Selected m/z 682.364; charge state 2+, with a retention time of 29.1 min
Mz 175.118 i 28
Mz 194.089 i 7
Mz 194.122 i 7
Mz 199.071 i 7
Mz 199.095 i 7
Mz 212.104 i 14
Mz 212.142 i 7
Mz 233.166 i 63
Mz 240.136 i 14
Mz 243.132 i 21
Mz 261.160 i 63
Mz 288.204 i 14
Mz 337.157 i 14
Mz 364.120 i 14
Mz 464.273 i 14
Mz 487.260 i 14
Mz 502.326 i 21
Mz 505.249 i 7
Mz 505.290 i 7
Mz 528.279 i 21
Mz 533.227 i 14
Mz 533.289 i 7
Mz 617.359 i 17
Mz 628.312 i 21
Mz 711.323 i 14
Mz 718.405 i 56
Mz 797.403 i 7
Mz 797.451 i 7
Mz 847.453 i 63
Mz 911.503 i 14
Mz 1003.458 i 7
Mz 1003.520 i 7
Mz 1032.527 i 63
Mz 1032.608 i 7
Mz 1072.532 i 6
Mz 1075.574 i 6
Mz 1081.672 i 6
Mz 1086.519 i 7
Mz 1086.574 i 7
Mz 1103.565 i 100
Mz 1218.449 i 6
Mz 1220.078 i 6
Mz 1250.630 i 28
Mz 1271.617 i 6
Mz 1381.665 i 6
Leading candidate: LFAGQETIESLR 99%
Mods: none
Elemental formula: C60H98N16O20
Calculated mass: 1362.7143 Da
Backbone bonds with an ion: 8 of 11
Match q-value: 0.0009
Precursor neutral mass: 1362.713 Da
Order not fixed by the main ion series: G4-Q5, I8-S10
Explained peaks: 175.118 = y1, 233.166 = a2, 243.132 = internal-IE, 261.160 = b2, 288.204 = y2, 617.359 = y5, 628.312 = b6-H2O, 718.405 = y6, 847.453 = y7, 1032.527 = y9, 1103.565 = y10, 1250.630 = y11

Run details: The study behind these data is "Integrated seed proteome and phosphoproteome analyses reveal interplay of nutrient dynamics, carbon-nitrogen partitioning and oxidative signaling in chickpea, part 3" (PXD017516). The sample was sourced from Cicer arietinum. The proteins were cleaved with trypsin. Which instrument? TripleTOF 6600.